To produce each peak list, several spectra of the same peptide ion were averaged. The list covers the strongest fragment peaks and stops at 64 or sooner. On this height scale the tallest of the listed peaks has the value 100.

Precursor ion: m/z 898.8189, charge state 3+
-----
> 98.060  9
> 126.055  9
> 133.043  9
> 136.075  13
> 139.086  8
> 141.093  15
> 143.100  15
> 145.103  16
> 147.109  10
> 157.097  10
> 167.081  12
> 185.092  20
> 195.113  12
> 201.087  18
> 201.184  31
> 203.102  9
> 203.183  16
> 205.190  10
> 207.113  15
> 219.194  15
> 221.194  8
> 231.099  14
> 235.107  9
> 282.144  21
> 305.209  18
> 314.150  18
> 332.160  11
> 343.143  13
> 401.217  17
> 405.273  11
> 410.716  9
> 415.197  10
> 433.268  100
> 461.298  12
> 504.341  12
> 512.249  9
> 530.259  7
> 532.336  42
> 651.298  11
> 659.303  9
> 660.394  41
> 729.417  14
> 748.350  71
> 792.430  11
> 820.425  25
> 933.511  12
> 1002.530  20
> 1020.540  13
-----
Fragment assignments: 133.043 = immonium C(cam), 136.075 = immonium Y, 157.097 = internal PS-28, 167.081 = internal PS-18, 185.092 = internal PS, 195.113 = internal PP, 201.087 = y2-18, 203.102 = internal TE-28, 207.113 = internal SF-28, 231.099 = internal TE, 235.107 = internal SF, 282.144 = internal PPS, 305.209 = intact tag, 314.150 = internal PSF-18, 332.160 = internal PSF, 405.273 = a1, 433.268 = b1, 504.341 = a2, 530.259 = internal PPSFT, 532.336 = b2, 651.298 = y6, 659.303 = internal PPSFTE, 660.394 = b3, 748.350 = y7, 792.430 = a4, 820.425 = b4, 933.511 = b5, 1002.530 = b6-18, 1020.540 = b6
What it could be:
1) [iTRAQ8plex]-QVQC[Carbamidomethyl]ISFIAYK[iTRAQ8plex]PPSFTEA (90%)
Explained intensity: 71%
Backbone bonds with an ion: 8 of 17

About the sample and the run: Sample source (organism): Arabidopsis thaliana. For these spectra the fragmentation method was HCD.